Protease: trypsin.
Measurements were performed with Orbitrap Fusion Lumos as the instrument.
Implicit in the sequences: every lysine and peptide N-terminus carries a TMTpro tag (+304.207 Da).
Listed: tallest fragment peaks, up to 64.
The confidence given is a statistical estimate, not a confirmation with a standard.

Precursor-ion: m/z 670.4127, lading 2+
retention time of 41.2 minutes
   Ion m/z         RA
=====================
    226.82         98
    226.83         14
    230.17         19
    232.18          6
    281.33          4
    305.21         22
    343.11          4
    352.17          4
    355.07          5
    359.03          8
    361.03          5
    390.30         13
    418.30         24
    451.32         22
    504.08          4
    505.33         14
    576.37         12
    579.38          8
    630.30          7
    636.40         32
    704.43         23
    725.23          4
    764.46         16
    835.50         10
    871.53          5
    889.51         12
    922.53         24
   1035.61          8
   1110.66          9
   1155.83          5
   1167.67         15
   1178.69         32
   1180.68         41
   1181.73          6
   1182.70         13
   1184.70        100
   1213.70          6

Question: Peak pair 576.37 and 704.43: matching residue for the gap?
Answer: It works out to 128.06, which fits glutamine (Q) (residue mass 128.06).

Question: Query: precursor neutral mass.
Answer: Mass (neutral) 1338.811 Da, computed as (m/z − 1.00728) × 2.

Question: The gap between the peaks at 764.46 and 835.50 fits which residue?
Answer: The match is alanine (A): gap 71.04, residue mass 71.04.

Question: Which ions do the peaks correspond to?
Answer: tag ion at 305.21, a1 at 390.30, b1 at 418.30, y1 at 451.32, b2 at 505.33, b3 at 576.37, y2 at 579.38, y3 at 636.40, b4 at 704.43, y4 at 764.46, y5 at 835.50, b6 at 889.51, y6 at 922.53

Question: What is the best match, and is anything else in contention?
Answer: LSAQGQK
How sure: 0.99

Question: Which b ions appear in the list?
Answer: b1, b2, b3, b4 and b6.

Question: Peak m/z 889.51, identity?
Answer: m/z 889.51 is identified as b6, representing the first 6 residues (LSAQGQ), charge 1+.

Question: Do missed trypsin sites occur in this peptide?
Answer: There are none.